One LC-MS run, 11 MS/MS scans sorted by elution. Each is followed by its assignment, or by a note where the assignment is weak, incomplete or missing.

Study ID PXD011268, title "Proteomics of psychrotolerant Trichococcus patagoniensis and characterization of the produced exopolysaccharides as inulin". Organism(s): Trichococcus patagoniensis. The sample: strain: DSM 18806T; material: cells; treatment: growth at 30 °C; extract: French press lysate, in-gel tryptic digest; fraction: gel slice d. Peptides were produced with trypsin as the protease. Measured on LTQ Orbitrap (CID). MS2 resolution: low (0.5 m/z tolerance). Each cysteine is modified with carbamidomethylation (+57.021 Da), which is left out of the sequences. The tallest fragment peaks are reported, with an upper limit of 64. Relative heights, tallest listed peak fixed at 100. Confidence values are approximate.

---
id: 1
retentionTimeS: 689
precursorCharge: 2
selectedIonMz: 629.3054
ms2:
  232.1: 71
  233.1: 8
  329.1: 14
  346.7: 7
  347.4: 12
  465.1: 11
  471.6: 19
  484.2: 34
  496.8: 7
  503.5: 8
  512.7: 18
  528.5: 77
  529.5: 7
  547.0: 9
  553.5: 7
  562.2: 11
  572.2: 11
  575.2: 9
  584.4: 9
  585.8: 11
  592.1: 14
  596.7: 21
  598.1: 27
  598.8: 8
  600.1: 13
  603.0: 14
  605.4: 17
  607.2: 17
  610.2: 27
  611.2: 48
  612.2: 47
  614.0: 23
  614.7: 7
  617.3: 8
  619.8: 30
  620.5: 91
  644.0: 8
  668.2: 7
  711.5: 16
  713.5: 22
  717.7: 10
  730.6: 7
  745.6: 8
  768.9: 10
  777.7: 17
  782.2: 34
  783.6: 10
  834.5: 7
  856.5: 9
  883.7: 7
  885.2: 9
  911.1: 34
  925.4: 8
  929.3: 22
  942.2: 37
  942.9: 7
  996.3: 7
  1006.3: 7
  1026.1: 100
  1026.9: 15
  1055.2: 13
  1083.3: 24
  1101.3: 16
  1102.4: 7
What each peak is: b9 (1026.1), parent-18^2 (620.5), y9^2 (528.5), y2 (232.1), y8 (942.2), y4 (484.2), b8 (911.1), y7 (782.2), b10 (1083.3), y8^2 (471.6), y6 (711.5), y3-18 (329.1), y9 (1055.2), b5 (547.0)
Putative peptide: TTICAVQHN[Deamidated]GR [confident]
Taxon: Trichococcus patagoniensis

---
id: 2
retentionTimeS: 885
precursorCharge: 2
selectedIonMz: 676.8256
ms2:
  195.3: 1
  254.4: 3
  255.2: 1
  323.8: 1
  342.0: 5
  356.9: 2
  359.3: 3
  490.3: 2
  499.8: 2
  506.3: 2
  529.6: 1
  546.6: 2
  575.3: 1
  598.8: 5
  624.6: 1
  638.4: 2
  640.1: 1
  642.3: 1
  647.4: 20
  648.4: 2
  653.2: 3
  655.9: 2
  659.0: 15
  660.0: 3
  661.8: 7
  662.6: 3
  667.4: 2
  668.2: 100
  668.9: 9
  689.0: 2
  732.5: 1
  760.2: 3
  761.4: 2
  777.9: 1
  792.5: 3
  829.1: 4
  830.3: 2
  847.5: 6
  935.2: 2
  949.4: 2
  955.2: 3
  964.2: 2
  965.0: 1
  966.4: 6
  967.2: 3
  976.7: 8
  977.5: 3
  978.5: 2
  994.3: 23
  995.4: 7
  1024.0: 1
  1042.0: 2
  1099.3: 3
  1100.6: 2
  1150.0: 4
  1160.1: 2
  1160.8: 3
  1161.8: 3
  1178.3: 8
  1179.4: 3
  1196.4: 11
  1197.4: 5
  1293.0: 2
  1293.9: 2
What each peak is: parent-18^2 (668.2), b10 (994.3), y12 (1196.4), b12 (1178.3), b10+i (995.4), b9 (847.5), a10 (966.4), y3-17 (342.0), y12+i (1197.4), y12^2 (598.8), y11 (1099.3), b8 (760.2), y8 (792.5), y9 (955.2)
Putative peptide: RPGSM[Dioxidation]GAASFPSR [fairly confident]
Taxon: Trichococcus patagoniensis

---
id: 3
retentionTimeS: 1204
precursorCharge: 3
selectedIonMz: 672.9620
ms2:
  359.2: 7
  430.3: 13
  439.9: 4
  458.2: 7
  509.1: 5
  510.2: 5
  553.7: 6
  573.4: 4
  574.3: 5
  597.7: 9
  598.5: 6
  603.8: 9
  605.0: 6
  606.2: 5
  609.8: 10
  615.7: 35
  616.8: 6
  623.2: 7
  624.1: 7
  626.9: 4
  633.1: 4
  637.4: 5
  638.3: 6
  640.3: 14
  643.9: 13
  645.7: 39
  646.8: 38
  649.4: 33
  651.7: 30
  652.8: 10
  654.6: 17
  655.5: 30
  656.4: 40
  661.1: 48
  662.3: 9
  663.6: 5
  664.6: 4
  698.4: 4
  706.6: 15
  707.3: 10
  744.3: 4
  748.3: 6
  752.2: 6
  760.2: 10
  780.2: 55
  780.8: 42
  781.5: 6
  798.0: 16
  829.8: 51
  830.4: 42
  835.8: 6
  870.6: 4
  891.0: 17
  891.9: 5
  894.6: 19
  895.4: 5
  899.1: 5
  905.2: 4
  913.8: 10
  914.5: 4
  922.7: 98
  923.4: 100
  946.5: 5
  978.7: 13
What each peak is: y16^2 (923.4), y13^2 (780.2), y14^2 (829.8), y16^3 (615.7), y17^3 (649.4), y15^2 (894.6), y10^2 (597.7), y5 (623.2), b4 (359.2), b5 (458.2), y6 (752.2)
Putative peptide: ATGEVM[Dioxidation]AMGHTFEESM[Oxidation]LK [leaning] / ATGEVMAM[Dioxidation]GHTFEESM[Oxidation]LK [doubtful]
Too few site-determining ions to place the modification firmly.

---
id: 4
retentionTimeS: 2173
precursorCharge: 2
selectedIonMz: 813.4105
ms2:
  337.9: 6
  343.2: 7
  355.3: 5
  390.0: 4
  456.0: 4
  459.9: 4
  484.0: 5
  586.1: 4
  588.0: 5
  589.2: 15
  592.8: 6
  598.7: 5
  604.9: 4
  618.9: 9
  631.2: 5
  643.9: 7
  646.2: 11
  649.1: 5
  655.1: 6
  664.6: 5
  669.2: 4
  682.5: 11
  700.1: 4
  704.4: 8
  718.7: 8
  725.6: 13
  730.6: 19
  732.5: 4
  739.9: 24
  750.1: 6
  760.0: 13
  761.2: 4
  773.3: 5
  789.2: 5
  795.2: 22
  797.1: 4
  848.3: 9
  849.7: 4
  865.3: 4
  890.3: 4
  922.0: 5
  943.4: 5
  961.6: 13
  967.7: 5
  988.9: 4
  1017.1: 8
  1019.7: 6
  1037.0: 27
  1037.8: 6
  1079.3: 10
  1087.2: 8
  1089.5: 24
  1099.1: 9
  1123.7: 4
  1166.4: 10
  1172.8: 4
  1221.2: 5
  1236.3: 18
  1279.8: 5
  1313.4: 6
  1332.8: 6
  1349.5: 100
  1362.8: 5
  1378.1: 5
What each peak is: b12 (1349.5), b13^2 (739.9), b10 (1089.5), b11 (1236.3), b5 (589.2), b9 (961.6), y10 (1166.4), y7-17 (848.3), b11^2 (618.9), b6 (704.4), y11 (1313.4), b9-18 (943.4), b7 (761.2), y7 (865.3), y3 (390.0)
Putative peptide: IKAFEN[Deamidated]GTVQFIEE [confident]
Taxon: Trichococcus patagoniensis

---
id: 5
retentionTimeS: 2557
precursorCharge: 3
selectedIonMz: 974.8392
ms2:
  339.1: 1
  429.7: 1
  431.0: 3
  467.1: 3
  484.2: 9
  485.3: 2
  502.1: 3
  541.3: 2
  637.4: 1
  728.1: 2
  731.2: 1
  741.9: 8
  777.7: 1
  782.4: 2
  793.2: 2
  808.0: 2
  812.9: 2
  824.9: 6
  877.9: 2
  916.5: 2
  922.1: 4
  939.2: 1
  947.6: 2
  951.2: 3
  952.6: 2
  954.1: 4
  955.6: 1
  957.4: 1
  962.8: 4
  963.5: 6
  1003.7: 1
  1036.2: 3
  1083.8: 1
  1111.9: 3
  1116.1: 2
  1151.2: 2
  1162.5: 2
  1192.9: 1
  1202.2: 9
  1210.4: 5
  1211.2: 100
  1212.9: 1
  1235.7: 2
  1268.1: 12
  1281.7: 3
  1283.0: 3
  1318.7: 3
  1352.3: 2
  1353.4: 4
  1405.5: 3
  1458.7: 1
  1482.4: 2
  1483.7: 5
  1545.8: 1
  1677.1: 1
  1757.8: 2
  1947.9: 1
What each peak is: y23^2 (1211.2), y24^2 (1268.1), y23-18^2 (1202.2), b5-18 (484.2), b26^2 (1353.4), b5 (502.1), y25^2 (1318.7), b13-17 (1281.7), y27^3 (951.2), y15^2 (812.9), y23^3 (808.0), b5-18+i (485.3)
Putative peptide: ASQTNPTGGILEEAAPIHVSNIM[Dioxidation]LIDAK [doubtful]

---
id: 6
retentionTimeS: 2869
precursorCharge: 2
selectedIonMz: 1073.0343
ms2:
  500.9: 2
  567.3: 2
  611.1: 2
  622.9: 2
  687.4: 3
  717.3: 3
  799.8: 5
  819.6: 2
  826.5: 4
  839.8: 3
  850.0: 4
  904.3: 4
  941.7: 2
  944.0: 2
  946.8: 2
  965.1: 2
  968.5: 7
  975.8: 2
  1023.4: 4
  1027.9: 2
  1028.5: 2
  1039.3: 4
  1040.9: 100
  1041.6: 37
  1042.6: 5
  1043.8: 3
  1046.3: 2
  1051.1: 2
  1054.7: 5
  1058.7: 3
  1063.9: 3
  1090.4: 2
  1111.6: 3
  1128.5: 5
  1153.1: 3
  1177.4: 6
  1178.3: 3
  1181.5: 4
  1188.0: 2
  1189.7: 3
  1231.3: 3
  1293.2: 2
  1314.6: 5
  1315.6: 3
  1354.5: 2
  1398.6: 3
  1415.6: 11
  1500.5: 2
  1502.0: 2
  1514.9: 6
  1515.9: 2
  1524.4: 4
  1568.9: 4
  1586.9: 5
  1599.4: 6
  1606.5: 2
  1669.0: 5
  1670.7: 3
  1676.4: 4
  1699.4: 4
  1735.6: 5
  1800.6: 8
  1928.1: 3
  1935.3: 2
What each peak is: y14 (1415.6), b9 (968.5), y15 (1514.9), y12 (1177.4), y13 (1314.6), y17^2 (850.0), b12 (1181.5), b10 (1039.3), y13+i (1315.6), y12+i (1178.3), y14-17 (1398.6), b17 (1670.7), y15+i (1515.9)
Putative peptide: M[Oxidation]LADLAVTDAAAFTAVAEQAK, carrying a sodium ion in place of a proton (+21.982 Da) at an undetermined site [fairly confident]
Taxon: Trichococcus patagoniensis

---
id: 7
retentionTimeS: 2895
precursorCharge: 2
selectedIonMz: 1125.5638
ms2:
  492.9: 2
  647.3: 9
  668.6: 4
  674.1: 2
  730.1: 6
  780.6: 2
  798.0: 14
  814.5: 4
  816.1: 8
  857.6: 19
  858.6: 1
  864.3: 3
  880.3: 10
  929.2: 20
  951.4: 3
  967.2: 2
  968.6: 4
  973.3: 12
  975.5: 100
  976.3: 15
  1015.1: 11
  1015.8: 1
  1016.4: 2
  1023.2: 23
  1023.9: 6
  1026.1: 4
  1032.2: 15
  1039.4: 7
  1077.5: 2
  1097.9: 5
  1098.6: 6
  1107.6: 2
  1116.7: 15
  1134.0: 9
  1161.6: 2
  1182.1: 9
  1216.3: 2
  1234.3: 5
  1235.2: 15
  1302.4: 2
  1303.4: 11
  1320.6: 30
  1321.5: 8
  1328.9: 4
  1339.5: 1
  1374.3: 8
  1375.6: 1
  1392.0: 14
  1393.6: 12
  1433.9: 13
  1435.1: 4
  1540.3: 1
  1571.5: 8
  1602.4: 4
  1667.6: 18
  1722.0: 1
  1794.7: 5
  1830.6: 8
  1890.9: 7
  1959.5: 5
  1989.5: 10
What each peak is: y18^2 (975.5), y12 (1320.6), y19-18^2 (1023.2), b9 (929.2), y7 (857.6), y15 (1667.6), y19^2 (1032.2), y13 (1433.9), y5 (647.3), b8 (816.1), y12+i (1321.5), y10-18 (1098.6), y13+i (1435.1), b10-18 (968.6), y7+i (858.6)
Putative peptide: DALPNASFIGFTGTPIDLEDR isolated at M+1 [confident]
Taxon: Trichococcus patagoniensis

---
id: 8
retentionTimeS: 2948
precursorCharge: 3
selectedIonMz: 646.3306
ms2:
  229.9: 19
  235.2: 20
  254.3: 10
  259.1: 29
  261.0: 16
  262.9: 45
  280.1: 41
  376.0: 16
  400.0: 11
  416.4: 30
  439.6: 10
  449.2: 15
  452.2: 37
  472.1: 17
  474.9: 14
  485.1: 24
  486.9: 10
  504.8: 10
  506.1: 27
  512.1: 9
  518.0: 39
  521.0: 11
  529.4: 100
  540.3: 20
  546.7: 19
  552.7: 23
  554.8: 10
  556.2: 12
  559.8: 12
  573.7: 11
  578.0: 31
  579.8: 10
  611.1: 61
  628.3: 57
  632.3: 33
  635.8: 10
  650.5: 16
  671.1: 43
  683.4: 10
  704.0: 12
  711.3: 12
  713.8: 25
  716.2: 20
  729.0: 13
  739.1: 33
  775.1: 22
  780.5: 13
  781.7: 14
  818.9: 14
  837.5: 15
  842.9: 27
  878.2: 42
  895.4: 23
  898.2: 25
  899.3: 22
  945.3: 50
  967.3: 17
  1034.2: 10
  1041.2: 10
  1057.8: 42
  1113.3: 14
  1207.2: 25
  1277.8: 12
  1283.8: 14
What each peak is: b8^2 (529.4), b7 (945.3), b2 (262.9), y8 (878.2), b9^2 (578.0), b15^2 (895.4), y12^2 (716.2), y2-18 (229.9), b3 (376.0), y14^2 (837.5), y8^2 (439.6)
Putative peptide: DFIEYYNLPYSVIATK isolated at M+1 [leaning]

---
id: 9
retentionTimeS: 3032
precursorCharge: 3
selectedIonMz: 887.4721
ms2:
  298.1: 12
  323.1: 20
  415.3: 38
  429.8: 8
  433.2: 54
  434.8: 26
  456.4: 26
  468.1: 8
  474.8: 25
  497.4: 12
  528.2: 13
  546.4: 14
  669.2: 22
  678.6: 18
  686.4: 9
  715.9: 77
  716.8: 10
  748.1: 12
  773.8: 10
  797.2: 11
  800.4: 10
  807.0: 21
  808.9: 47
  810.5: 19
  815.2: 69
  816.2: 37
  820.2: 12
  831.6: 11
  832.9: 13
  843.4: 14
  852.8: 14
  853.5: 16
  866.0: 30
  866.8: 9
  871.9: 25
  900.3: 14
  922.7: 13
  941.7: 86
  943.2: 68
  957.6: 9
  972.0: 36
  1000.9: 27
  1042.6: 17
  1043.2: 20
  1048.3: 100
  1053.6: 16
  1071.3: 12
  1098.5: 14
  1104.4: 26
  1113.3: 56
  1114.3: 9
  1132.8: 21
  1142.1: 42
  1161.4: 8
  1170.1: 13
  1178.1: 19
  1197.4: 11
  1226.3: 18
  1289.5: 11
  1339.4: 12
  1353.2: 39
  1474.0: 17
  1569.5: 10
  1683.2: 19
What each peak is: b7 (715.9), b8 (815.2), b12 or b22^2 (1113.3), y4 (433.2), y15^2 (808.9), b23^2 (1142.1), b8+i (816.2), y19^2 (972.0), b4 (434.8), b9 (871.9), b23-18^2 (1132.8), y6^2 (323.1), b13 (1226.3), y23^2 (1170.1), y18^2 (922.7), y10-18 (1071.3), b14 (1339.4), b8-18 (797.2), b16 (1569.5)
Putative peptide: FGDDPAIVGGIALLDDM[Oxidation]PVTVIGTQK isolated at M+2 [confident]
Taxon: Trichococcus patagoniensis

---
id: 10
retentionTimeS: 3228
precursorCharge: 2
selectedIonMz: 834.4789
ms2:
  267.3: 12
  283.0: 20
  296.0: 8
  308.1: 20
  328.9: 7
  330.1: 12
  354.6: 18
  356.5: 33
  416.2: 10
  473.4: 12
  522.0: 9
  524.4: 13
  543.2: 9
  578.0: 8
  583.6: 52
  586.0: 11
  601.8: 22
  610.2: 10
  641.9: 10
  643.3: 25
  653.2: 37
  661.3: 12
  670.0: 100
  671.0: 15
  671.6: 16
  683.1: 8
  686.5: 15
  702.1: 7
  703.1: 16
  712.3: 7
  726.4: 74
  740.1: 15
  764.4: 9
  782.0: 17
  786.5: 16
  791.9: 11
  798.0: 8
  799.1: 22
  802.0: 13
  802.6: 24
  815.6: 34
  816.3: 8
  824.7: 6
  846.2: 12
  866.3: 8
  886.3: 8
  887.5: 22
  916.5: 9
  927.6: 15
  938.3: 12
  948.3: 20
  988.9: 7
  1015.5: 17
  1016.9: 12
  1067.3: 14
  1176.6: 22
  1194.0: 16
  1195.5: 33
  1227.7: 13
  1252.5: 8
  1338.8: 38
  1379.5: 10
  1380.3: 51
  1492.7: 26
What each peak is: y12^2 (670.0), y13^2 (726.4), y12 (1338.8), b6 (653.2), y7 (815.6), b11 (1195.5), b9-18 (948.3), y9 (1015.5), b3 (330.1), y4 (473.4), y3 (416.2), b7-18 (764.4), y8 (886.3), b12 (1252.5), y6 (702.1)
Putative peptide: SQ[Deamidated]LPLIEAITQGQLR [fairly confident] / SQLPLIEAITQGQLR isolated at M+1 [doubtful]
The 1 Da shift has two readings: isotope or deamidation.
Taxon: Trichococcus patagoniensis

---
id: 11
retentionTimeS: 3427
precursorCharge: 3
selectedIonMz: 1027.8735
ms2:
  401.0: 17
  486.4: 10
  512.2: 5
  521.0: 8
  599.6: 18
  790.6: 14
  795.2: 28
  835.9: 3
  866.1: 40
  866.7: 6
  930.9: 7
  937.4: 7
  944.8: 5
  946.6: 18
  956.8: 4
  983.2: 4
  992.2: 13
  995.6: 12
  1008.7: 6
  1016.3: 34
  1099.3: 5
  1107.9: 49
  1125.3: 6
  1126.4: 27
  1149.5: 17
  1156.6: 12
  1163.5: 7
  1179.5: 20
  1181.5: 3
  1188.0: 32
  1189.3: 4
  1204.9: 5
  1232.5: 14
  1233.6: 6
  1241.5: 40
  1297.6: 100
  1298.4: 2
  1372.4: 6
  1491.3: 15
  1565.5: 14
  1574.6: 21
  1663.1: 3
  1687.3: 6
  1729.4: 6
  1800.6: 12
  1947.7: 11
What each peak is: b27^2 (1297.6), y22^2 (1107.9), b26^2 (1241.5), b9 (866.1), b8 (795.2), b17-18 (1574.6), b26-18^2 (1232.5), y18 (1800.6), b24^2 (1156.6), y4 (486.4), y9-17 (937.4), b20^2 (956.8)
Putative peptide: ADGFGSFIAPFIGSGPAATFSQNAGLIPLTR isolated at M+1 [tentative]